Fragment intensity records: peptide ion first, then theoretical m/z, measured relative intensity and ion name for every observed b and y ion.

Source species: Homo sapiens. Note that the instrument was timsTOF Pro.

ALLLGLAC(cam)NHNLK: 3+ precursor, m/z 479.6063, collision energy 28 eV
298.213 29 b(3)
374.240 68 y(3)
393.190 73 y(6)++
428.708 54 y(7)++
485.250 56 y(8)++
511.299 64 y(4)
513.761 100 y(9)++
570.303 75 y(10)++
625.342 71 y(5)
626.845 93 y(11)++
785.372 59 y(6)
856.409 82 y(7)
969.493 57 y(8)
1026.515 59 y(9)
1139.599 48 y(10)

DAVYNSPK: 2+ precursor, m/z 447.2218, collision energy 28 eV
244.166 100 y(2)
445.241 54 y(4)
608.304 28 y(5)
707.372 47 y(6)
778.409 51 y(7)

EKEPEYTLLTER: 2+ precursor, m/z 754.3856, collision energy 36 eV
258.145 71 b(2)
387.187 100 b(3)
405.209 79 y(3)
518.293 81 y(4)
732.425 63 y(6)
877.394 48 b(7)
895.488 47 y(7)
990.478 24 b(8)
1024.531 63 y(8)
1121.584 40 y(9)

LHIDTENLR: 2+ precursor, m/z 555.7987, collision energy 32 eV
251.150 23 b(2)
364.234 11 b(3)
402.246 29 y(3)
479.261 16 b(4)
531.289 14 y(4)
632.336 17 y(5)
709.352 21 b(6)
747.363 69 y(6)
823.394 7 b(7)
860.447 100 y(7)
997.506 11 y(8)

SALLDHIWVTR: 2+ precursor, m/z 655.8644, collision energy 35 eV
272.160 100 b(3)
276.167 84 y(2)
500.271 62 b(5)
561.314 64 y(4)
637.330 48 b(6)
674.398 73 y(5)
750.414 79 b(7)
811.457 60 y(6)
926.484 51 y(7)
1039.568 56 y(8)
1152.652 32 y(9)

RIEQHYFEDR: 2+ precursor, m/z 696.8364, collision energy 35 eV
527.294 86 b(4)
664.353 52 b(5)
827.416 33 b(6)
866.379 100 y(6)
994.438 66 y(7)
1103.527 53 b(8)
1218.554 84 b(9)

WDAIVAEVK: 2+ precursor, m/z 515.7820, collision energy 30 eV
246.181 72 y(2)
375.224 88 y(3)
486.235 79 b(4)
545.329 57 y(5)
658.413 48 y(6)
844.477 100 y(8)